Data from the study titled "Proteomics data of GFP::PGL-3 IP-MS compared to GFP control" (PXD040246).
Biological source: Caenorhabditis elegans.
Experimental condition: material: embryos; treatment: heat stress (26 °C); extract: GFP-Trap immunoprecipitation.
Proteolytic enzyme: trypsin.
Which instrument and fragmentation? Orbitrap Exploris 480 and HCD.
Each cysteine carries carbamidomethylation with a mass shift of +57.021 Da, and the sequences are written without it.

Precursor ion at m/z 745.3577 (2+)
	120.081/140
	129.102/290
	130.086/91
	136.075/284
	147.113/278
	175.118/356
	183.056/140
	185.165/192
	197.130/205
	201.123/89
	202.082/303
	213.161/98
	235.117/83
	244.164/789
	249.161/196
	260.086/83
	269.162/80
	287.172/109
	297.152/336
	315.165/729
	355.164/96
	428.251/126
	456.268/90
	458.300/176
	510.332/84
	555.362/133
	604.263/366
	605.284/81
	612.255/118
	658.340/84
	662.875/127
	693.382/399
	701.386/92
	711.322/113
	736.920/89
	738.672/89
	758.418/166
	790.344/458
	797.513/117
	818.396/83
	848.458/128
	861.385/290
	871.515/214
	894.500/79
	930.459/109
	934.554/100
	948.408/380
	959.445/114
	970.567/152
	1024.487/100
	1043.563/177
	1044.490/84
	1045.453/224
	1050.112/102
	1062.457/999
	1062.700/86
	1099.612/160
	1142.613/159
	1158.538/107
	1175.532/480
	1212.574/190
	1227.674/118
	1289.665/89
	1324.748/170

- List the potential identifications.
  1. NSLINSAWGNEER: secure

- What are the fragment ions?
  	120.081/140 ?
	129.102/290 ?
	130.086/91 ?
	136.075/284 ?
	147.113/278 ?
	175.118/356 y(1)
	183.056/140 ?
	185.165/192 ?
	197.130/205 ?
	201.123/89 int SL
	202.082/303 b(2)
	213.161/98 ?
	235.117/83 ?
	244.164/789 ?
	249.161/196 ?
	260.086/83 ?
	269.162/80 ?
	287.172/109 a(3)
	297.152/336 b(3)-H2O
	315.165/729 b(3)
	355.164/96 ?
	428.251/126 b(4)
	456.268/90 ?
	458.300/176 ?
	510.332/84 ?
	555.362/133 ?
	604.263/366 y(5)
	605.284/81 ?
	612.255/118 ?
	658.340/84 ?
	662.875/127 ?
	693.382/399 ?
	701.386/92 ?
	711.322/113 ?
	736.920/89 ?
	738.672/89 ?
	758.418/166 ?
	790.344/458 y(6)
	797.513/117 ?
	818.396/83 ?
	848.458/128 ?
	861.385/290 y(7)
	871.515/214 ?
	894.500/79 ?
	930.459/109 ?
	934.554/100 ?
	948.408/380 y(8)
	959.445/114 ?
	970.567/152 ?
	1024.487/100 ?
	1043.563/177 ?
	1044.490/84 ?
	1045.453/224 ?
	1050.112/102 ?
	1062.457/999 y(9)
	1062.700/86 ?
	1099.612/160 ?
	1142.613/159 ?
	1158.538/107 ?
	1175.532/480 y(10)
	1212.574/190 ?
	1227.674/118 ?
	1289.665/89 ?
	1324.748/170 ?

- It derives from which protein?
  32 kDa GBP (lec-2, Q20684), residues 1172 to 1184.

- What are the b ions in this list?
  b2, b3 and b4.

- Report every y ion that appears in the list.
  y1, y5, y6, y7, y8, y9 and y10.